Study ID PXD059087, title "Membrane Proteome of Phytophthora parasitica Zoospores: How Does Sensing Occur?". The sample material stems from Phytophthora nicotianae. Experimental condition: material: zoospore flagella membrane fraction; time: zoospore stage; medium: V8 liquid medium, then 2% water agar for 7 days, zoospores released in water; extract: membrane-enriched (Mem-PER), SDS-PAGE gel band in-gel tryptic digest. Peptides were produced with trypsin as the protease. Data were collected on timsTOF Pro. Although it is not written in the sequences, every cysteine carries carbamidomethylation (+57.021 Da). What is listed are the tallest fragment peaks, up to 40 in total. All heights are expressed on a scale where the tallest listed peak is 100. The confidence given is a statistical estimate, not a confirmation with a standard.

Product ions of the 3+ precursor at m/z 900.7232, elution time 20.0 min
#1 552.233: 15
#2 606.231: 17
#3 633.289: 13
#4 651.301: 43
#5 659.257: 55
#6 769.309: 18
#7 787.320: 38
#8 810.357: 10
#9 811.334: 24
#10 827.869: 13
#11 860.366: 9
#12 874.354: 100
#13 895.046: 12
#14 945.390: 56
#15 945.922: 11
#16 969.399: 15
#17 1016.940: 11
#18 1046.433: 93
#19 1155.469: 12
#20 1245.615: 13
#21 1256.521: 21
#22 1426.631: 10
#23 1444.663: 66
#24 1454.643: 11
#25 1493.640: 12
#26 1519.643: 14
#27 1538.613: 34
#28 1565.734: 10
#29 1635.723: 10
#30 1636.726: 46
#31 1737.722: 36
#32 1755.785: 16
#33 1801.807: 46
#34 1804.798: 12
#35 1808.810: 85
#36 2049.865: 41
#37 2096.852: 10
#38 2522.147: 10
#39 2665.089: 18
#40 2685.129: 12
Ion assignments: 552.23: b5, 633.29: b6-H2O, 651.30: b6, 659.26: y6, 769.31: y7-H2O, 787.32: y7, 811.33: b7, 874.35: y8, 895.05: precursor-NH3^3, 945.39: y9, 969.40: b9, 1016.94: y20-NH3^2, 1046.43: y10, 1155.47: b11, 1256.52: b12, 1426.63: y14-H2O, 1444.66: y14, 1636.73: b16-H2O, 1755.79: b17, 1808.81: b18-H2O, 2049.87: y20, 2522.15: b25
Best match: TYTDAVCGTGETPTTVTASQGTNHAC (prob. 90%)
Chemical formula: C108H170N32O45S2
Theoretical neutral mass: 2699.1439 Da
Share of listed intensity explained: 73%
Bonds covered: 12 of 25
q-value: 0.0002
Taxon: Phytophthora nicotianae
Neutral mass: 2699.148 Da